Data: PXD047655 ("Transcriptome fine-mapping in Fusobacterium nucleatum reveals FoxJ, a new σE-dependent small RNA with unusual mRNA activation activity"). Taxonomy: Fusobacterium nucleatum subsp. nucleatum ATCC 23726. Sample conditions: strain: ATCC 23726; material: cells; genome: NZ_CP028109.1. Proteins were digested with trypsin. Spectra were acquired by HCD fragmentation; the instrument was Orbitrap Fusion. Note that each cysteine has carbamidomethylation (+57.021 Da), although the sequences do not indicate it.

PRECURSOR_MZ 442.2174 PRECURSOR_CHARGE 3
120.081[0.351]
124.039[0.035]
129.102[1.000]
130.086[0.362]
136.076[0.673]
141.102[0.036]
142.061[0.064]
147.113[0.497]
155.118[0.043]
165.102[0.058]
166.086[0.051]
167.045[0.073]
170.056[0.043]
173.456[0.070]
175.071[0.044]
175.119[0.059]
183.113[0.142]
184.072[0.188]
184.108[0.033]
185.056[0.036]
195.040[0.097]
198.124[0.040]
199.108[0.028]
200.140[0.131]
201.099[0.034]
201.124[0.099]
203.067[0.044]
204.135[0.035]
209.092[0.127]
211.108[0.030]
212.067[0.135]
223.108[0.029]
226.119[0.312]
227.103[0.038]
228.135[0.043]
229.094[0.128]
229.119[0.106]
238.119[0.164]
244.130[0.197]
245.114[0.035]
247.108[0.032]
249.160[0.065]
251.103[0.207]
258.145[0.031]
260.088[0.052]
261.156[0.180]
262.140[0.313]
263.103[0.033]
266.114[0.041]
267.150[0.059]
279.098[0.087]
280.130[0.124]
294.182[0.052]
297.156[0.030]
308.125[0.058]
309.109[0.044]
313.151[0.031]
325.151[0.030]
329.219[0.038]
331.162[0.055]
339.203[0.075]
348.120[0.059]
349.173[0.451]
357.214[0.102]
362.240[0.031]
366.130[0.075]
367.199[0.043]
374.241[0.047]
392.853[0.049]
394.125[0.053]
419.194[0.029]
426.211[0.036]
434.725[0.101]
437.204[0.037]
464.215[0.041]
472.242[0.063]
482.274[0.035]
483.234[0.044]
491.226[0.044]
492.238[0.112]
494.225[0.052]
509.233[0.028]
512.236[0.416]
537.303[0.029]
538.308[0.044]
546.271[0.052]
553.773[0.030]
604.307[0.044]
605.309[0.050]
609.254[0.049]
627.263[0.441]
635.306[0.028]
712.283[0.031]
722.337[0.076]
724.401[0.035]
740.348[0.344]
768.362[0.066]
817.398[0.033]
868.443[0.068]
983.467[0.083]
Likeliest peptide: NNIDKIDYSDK
Probability: 0.99
Formula: C56H89N15O22
Precursor mass error: -0.2 ppm
Matched intensity: 64%
Cleavages seen: 9 of 10
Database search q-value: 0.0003
Taxon: Fusobacterium nucleatum
Interpreted peaks: 129.10 [y(1)-H2O], 136.08 [imm. Y], 147.11 [y(1)], 349.17 [y(3)], 627.26 [y(5)], 512.24 [y(4)], 130.09 [y(1)-NH3], 740.35 [y(6)], 262.14 [y(2)], 251.10 [int YS], 244.13 [y(2)-H2O], 212.07 [b(2)-NH3], 200.14 [int NI-CO], 229.09 [b(2)], 492.24 [y(8)^2+], 229.12 [int ID], 357.21 [int IDK], 434.73 [y(7)^2+], 201.12 [int ID-CO], 279.10 [int DY], 983.47 [y(8)], 722.34 [y(6)-H2O], 366.13 [int DYS], 868.44 [y(7)], 472.24 [int DKID], 348.12 [int DYS-H2O], 331.16 [y(3)-H2O], 494.23 [y(4)-H2O], 166.09 [y(3)-H2O^2+], 609.25 [y(5)-H2O], 175.07 [int SD-CO], 483.23 [y(8)-H2O^2+], 203.07 [int SD], 228.14 [int NI], 185.06 [int SD-H2O], 426.21 [y(7)-NH3^2+], 245.11 [y(2)-NH3], 201.10 [a(2)], 325.15 [b(3)-NH3], 223.11 [int YS-CO]